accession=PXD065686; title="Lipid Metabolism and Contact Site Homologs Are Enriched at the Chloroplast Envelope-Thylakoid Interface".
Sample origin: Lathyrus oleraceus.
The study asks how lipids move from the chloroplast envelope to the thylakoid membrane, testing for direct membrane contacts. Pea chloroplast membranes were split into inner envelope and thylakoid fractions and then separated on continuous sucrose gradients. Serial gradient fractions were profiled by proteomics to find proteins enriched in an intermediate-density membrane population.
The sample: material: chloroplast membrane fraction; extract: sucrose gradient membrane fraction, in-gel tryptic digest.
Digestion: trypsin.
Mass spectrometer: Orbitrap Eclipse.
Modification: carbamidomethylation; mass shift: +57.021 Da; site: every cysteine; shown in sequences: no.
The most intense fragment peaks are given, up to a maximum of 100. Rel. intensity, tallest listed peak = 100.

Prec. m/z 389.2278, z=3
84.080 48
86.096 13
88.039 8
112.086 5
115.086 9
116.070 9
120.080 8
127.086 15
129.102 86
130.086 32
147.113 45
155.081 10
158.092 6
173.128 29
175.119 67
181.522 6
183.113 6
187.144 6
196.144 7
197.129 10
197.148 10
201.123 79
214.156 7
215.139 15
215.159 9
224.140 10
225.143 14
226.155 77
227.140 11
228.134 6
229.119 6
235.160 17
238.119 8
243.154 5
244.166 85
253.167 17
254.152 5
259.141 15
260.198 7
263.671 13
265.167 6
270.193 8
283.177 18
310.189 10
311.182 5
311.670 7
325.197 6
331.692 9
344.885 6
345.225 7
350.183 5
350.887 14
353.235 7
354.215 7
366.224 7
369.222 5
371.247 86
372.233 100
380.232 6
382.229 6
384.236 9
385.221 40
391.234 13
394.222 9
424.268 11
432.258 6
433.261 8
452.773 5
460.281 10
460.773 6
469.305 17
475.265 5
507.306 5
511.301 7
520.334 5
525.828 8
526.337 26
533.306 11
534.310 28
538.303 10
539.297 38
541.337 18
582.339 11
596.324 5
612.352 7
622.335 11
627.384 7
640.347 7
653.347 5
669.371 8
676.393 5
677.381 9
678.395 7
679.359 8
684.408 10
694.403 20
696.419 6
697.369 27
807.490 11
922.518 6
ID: DLRPGTGPKPK
Confidence: 0.99
Precursor error: +0.1 ppm | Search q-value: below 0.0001 | Organism: Pisum sativum | Observed mass: 1164.662 Da | Order taken from the database: P8-K9
Peak identities:
147.11 y1
244.17 y2
235.16 y4^2
526.34 y5
263.67 y5^2
627.38 y6
684.41 y7
391.23 y8^2
525.83 y10^2
350.89 y10^3
229.12 b2
385.22 b3
539.30 b5
640.35 b6
697.37 b7
922.52 b9
129.10 y1-H2O
130.09 y1-NH3
226.16 y2-H2O
227.14 y2-NH3
382.23 y8-H2O^2
460.28 y9-H2O^2
460.77 y9-NH3^2
622.34 b6-H2O
311.67 b6-H2O^2
679.36 b7-H2O
88.04 a1
201.12 a2
511.30 a5
612.35 a6
669.37 a7
283.18 internal-GPK
311.18 internal-RPG
380.23 internal-GPKP
424.27 internal-LRPG
538.30 internal-PGTGPK
84.08 immonium K-NH3
86.10 immonium L/I
112.09 immonium R-NH3